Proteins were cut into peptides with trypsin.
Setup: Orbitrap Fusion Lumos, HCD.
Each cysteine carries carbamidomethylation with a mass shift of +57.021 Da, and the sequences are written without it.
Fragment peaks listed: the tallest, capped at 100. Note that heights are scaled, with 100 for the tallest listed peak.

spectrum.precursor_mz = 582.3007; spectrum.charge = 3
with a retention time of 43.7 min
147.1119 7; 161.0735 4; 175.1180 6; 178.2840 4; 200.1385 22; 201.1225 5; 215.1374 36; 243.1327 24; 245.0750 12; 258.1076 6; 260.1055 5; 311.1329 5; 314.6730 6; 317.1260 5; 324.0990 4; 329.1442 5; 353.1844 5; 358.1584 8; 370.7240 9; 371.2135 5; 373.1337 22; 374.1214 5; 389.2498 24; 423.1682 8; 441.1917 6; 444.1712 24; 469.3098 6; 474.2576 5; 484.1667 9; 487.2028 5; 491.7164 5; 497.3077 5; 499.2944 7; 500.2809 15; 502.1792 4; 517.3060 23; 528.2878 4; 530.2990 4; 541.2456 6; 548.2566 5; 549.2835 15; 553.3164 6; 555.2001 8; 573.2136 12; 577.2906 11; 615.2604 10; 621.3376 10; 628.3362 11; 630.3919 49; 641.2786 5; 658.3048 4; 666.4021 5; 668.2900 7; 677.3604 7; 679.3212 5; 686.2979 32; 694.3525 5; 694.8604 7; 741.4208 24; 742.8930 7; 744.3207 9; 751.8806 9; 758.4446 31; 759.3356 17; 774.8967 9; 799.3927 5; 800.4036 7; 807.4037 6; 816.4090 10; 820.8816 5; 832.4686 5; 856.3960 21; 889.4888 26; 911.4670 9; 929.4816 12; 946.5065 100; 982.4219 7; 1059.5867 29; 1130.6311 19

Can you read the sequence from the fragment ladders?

The precursor, m/z 582.3007 with charge state 3+, has neutral mass 1743.880 Da.

The y ions, taken from the C-terminus, build up from water plus a proton (19.018):
y1 147.1119: +128.0941 = K
y(n) 389.2498: +242.1379 = a gap that could be E + L/I, or K + N
y(n) 517.3060: +128.0562 = Q
y(n) 630.3919: +113.0859 = L/I
y(n) 758.4446: +128.0527 = Q
y(n) 889.4888: +131.0442 = M
y(n) 946.5065: +57.0177 = G
y(n) 1059.5867: +113.0802 = L/I
y(n) 1130.6311: +71.0444 = A
Delta mass, final y ion to intact peptide (MH+): 614.26 = a gap (residues unknown)

With a proton (1.007) as the starting point, the b ladder from the N-terminus reads:
b2 243.1327: +242.1254 = a gap that could be E + L/I, or K + N
b3 358.1584: +115.0257 = D
b4 487.2028: +129.0444 = E
b5 615.2604: +128.0576 = Q
b6 686.2979: +71.0375 = A
b7 799.3927: +113.0948 = L/I
b8 856.3960: +57.0033 = G

Result: <gap 242.1254>DEQALGMQLQ<gap 242.1379>K, incomplete where a mass is shown. Leu and Ile weigh the same, so both are written L.

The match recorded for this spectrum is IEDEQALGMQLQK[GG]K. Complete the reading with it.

242.1254: IE, 242.127 by calculation
242.1379: K[GG], 242.138 by calculation
Calculated mass 1743.883 Da; observed 1743.880 Da.

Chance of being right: 98%
Fragment ions:
* 147.1119 = y1
* 389.2498 = y2
* 517.3060 = y3
* 630.3919 = y4
* 758.4446 = y5
* 889.4888 = y6
* 946.5065 = y7
* 1059.5867 = y8
* 530.2990 = y8++
* 1130.6311 = y9
* 751.8806 = y12++
* 816.4090 = y13++
* 243.1327 = b2
* 358.1584 = b3
* 487.2028 = b4
* 615.2604 = b5
* 686.2979 = b6
* 799.3927 = b7
* 856.3960 = b8
* 499.2944 = y3-H2O
* 500.2809 = y3-NH3
* 741.4208 = y5-NH3
* 371.2135 = y5-NH3++
* 929.4816 = y7-NH3
* 621.3376 = y10-NH3++
* 807.4037 = y13-H2O++
* 668.2900 = b6-H2O
* 215.1374 = a2
* 658.3048 = a6
* 245.0750 = internal ED
* 258.1076 = internal EQ
* 260.1055 = internal MQ
* 311.1329 = internal EQA-H2O
* 317.1260 = internal GMQ
* 329.1442 = internal EQA
* 373.1337 = internal DEQ
* 444.1712 = internal DEQA
* 502.1792 = internal EDEQ